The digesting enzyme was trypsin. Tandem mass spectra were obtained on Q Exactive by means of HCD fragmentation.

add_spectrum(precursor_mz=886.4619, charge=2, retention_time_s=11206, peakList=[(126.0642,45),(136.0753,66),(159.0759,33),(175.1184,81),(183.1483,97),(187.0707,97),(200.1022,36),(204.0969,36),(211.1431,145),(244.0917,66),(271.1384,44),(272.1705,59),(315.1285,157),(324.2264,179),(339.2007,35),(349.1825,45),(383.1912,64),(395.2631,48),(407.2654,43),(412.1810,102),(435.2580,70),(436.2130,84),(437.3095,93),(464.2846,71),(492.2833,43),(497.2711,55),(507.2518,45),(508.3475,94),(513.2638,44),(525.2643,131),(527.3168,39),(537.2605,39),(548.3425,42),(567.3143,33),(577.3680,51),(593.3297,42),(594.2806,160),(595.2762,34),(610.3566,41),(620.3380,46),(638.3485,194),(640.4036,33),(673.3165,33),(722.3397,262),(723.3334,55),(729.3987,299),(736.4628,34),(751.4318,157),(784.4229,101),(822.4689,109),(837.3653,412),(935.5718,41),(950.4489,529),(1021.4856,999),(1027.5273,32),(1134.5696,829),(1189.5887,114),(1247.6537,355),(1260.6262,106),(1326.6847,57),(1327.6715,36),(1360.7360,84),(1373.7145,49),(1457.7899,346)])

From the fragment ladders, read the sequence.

Precursor m/z 886.4619 at 2+ works out to 1770.909 Da neutral mass.

Starting from water plus a proton (19.018), the y series reads from the C-terminus:
y1 175.1184: +156.1006 = R
y3 349.1825: +174.0641 = perhaps S + S
y4 436.2130: +87.0305 = S
y5 537.2605: +101.0475 = T
y6 594.2806: +57.0201 = G
y7 722.3397: +128.0591 = Q
y8 837.3653: +115.0256 = D
y9 950.4489: +113.0836 = L/I
y10 1021.4856: +71.0367 = A
y11 1134.5696: +113.0840 = L/I
y12 1247.6537: +113.0841 = L/I
y13 1360.7360: +113.0823 = L/I
y14 1457.7899: +97.0539 = P
The gap from the last y ion to the whole peptide (MH+) is 314.13, which corresponds to a gap, perhaps Q + W

Series: b; read from: N-terminus; start: a proton (1.007):
b 187.0707: +186.0634 = a gap, perhaps W, or A + D, or E + G
b 315.1285: +128.0578 = Q
b 412.1810: +97.0525 = P
b 525.2643: +113.0833 = L/I
b 638.3485: +113.0842 = L/I
b 751.4318: +113.0833 = L/I
b 822.4689: +71.0371 = A

Combined: <186.0634>QPLLLALDQGTS<174.0641>R. These steps give only the mass of each gap. Any L could be I.

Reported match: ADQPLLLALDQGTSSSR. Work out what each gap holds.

186.0634 Da is AD, whose residues add up to 186.064.
174.0641 Da is SS, whose residues add up to 174.064.
Whole peptide: calculated 1770.911 Da, measured 1770.909.

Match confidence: 99%
Peak labels: 1021.4856 (y10), 1134.5696 (y11), 950.4489 (y9), 837.3653 (y8), 1247.6537 (y12), 1457.7899 (y14), 729.3987 (y14^2), 722.3397 (y7), 638.3485 (b6), 324.2264 (internal PLL), 594.2806 (y6), 315.1285 (b3), 751.4318 (b7), 211.1431 (internal PL), 525.2643 (b5), 822.4689 (b8), 412.1810 (b4), 784.4229 (y15-18^2), 183.1483 (internal PL-28), 187.0707 (b2), 508.3475 (internal PLLLA), 437.3095 (internal PLLL), 436.2130 (y4), 1360.7360 (y13), 175.1184 (y1), 244.0917 (internal DQ), 497.2711 (a5), 620.3380 (b6-18), 349.1825 (y3), 507.2518 (b5-18), 610.3566 (a6), 537.2605 (y5), 339.2007 (internal QPL), 159.0759 (a2)
Apparently also in the isolation window: AAGAELAGDEDLVETIAK (2+), giving 200.1022 (b3), 271.1384 (b4), 513.2638 (b6), 1189.5887 (y11), 1260.6262 (y12), 1373.7145 (y13)